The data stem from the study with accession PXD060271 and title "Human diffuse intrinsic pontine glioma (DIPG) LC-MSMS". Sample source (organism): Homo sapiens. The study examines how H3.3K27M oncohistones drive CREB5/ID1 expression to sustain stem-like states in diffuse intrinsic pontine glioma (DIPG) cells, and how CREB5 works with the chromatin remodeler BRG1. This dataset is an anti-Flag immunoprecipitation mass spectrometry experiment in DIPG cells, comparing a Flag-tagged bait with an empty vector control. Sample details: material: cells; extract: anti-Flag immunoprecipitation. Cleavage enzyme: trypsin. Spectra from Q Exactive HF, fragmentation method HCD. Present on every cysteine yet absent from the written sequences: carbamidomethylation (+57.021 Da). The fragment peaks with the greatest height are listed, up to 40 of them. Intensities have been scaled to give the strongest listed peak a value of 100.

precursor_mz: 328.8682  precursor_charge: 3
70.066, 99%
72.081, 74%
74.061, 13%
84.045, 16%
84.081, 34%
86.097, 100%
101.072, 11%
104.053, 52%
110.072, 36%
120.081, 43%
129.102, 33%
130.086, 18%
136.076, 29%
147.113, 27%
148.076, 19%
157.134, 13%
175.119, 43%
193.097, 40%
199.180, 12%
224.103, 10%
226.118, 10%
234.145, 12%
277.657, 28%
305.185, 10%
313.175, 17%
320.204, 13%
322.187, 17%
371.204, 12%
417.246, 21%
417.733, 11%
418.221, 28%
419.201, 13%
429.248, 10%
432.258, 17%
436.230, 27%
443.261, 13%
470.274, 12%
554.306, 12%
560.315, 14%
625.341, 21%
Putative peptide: VDRVPLASK [0.99]
PTMs: none
Calculated monoisotopic mass: 983.5764 Da
Cleavages seen: 6 of 8
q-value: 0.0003
Protein: Transcription initiation factor TFIID subunit 7 (TAF7, Q15545)
Residues whose order the peaks leave open: D2-R3, P5-L6
Fragment assignments:
70.066, 99% <imm. P>
72.081, 74% <imm. V>
74.061, 13% <y_1(2+)>
84.045, 16% <unassigned>
84.081, 34% <imm. K-NH3>
86.097, 100% <imm. L/I>
101.072, 11% <unassigned>
104.053, 52% <unassigned>
110.072, 36% <unassigned>
120.081, 43% <unassigned>
129.102, 33% <y_1-H2O>
130.086, 18% <y_1-NH3>
136.076, 29% <unassigned>
147.113, 27% <y_1>
148.076, 19% <unassigned>
157.134, 13% <unassigned>
175.119, 43% <unassigned>
193.097, 40% <unassigned>
199.180, 12% <unassigned>
224.103, 10% <unassigned>
226.118, 10% <unassigned>
234.145, 12% <y_2>
277.657, 28% <unassigned>
305.185, 10% <y_3>
313.175, 17% <unassigned>
320.204, 13% <unassigned>
322.187, 17% <unassigned>
371.204, 12% <b_3>
417.246, 21% <unassigned>
417.733, 11% <unassigned>
418.221, 28% <unassigned>
419.201, 13% <unassigned>
429.248, 10% <unassigned>
432.258, 17% <unassigned>
436.230, 27% <unassigned>
443.261, 13% <y_8(2+)>
470.274, 12% <b_4>
554.306, 12% <unassigned>
560.315, 14% <unassigned>
625.341, 21% <unassigned>